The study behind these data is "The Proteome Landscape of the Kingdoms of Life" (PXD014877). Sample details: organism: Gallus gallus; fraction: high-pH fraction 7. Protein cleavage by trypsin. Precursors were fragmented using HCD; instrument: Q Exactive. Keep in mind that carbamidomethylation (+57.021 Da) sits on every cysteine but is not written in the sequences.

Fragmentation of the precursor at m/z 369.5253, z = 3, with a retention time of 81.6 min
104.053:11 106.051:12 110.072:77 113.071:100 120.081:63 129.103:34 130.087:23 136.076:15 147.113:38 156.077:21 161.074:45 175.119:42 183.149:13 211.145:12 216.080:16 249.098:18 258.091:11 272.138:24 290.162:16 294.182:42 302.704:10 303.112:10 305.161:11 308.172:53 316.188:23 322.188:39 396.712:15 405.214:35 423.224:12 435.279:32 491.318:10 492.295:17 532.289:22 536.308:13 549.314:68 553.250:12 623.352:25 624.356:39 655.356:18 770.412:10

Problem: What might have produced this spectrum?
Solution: AQHSFIEFK
Match confidence: very strong

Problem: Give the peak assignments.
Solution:
immonium H 110.072
immonium F 120.081
y1-H2O 129.103
y1-NH3 130.087
y1 147.113
y2 294.182
y3-H2O 405.214
y3 423.224
y4 536.308
b5-H2O 553.250
y6 770.412

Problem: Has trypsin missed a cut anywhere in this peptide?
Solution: Missed sites: 0.